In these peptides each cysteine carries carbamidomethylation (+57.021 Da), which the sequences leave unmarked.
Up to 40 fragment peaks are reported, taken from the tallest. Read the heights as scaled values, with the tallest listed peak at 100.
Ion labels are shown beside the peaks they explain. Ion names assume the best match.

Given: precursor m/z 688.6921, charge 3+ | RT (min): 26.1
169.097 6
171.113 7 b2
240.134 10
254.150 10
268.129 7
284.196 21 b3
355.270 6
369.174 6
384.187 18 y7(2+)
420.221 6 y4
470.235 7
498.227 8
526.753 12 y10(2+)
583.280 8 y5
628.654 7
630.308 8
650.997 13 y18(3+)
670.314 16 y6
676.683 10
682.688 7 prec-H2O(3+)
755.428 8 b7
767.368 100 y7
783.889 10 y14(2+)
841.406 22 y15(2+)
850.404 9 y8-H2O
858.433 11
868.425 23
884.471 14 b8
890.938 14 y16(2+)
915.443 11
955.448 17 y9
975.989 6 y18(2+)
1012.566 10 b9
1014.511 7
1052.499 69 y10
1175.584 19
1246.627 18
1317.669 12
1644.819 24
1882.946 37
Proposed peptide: LGLVDKEEKPSTPSYSASR, confident
Formula: C89H146N24O32
Monoisotopic mass: 2063.0535 Da
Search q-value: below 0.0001
Protein match: WW domain-containing protein (SMACR_00280, A0A8S9A7D2)
Protein positions: 18-36
Neutral mass: 2063.054 Da
Residues the ladder does not order: K6-E7, S11-T12, S16-R19

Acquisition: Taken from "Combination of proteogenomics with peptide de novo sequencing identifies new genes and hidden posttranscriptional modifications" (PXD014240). Sample species: Sordaria macrospora. The protease used was trypsin.